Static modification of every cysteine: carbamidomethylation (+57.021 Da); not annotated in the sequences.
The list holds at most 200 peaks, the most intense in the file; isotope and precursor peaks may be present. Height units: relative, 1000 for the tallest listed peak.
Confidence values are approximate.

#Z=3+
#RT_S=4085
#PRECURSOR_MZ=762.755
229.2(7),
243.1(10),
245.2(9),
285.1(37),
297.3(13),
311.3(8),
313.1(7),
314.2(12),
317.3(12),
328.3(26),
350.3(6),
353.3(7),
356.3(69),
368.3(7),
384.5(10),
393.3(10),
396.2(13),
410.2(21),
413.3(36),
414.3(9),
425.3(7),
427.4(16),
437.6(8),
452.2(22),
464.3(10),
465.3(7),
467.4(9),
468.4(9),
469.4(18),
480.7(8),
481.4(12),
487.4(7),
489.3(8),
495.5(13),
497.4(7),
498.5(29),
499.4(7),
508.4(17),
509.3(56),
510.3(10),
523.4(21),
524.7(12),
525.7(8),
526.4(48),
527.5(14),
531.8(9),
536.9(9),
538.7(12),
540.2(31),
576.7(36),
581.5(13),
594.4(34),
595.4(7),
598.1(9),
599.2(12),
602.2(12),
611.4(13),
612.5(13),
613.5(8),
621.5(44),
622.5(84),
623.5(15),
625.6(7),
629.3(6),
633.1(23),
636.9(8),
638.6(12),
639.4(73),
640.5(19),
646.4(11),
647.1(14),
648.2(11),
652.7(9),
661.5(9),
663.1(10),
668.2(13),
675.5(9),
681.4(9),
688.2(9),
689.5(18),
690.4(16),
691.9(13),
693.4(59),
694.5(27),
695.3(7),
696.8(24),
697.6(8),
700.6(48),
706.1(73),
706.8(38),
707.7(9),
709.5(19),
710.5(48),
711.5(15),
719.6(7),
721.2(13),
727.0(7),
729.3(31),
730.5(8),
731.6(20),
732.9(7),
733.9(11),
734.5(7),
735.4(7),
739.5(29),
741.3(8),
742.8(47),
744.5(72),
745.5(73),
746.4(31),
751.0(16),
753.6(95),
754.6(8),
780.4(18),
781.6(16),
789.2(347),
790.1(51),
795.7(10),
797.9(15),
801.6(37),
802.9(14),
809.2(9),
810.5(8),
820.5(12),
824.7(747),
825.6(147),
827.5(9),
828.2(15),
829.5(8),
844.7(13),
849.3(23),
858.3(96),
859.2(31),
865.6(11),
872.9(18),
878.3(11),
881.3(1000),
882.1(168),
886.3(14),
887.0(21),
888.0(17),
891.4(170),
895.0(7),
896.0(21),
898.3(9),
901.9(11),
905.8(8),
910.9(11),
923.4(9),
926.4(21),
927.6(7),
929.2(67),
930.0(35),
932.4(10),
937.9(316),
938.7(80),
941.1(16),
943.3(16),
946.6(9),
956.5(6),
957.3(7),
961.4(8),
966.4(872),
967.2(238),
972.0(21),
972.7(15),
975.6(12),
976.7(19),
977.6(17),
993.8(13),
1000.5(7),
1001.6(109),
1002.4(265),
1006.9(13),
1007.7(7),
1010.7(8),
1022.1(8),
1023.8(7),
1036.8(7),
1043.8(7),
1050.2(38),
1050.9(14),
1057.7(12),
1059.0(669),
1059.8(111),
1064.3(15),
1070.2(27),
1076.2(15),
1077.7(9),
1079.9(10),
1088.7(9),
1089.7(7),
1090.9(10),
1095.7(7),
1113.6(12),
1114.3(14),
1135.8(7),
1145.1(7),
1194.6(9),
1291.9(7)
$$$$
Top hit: AVNAGLLAAQILSAFDEDLARK
Reliability: 99%
Modified residues: none | Elemental formula: C101H168N28O32 | Explained intensity: 56% | Bonds covered: 9 of 21 | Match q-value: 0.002 | Source protein: N5-carboxyaminoimidazole ribonucleotide mutase (purE, P12044) | Residues: 121-142 | Measured neutral mass: 2285.243 Da | Residues the ladder does not order: A1-V2, Q10-I11, L12-K22
What each peak is: 633.1: y11²⁺ | 753.6: y13²⁺ | 789.2: y14²⁺ | 824.7: y15²⁺ | 881.3: y16²⁺ | 937.9: y17²⁺ | 966.4: y18²⁺ | 1001.6: y19²⁺ | 1059.0: y20²⁺ | 285.1: b3 | 413.3: b5 | 639.4: b7 | 710.5: b8 | 509.3: b6-NH3 | 622.5: b7-NH3 | 693.4: b8-NH3 | 891.4: b10-H2O or b18-H2O²⁺ | 414.3: b5 13C | 510.3: b6-NH3 13C | 623.5: b7-NH3 13C | 640.5: b7 13C | 694.5: b8-NH3 13C | 711.5: b8 13C

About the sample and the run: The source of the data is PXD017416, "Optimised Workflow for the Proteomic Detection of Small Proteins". Sampled organism(s): Bacillus subtilis subsp. subtilis str. 168. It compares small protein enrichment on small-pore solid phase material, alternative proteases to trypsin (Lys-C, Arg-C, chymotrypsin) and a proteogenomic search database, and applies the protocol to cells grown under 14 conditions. Sample details: strain: 168 trp+; material: cells (intracellular proteins); extract: Lys-C digest; method: LTQ Orbitrap Elite, CID. Proteolysis was carried out with trypsin. Frag. method: CID. Fragment masses are of low resolution, good to about 0.5 m/z.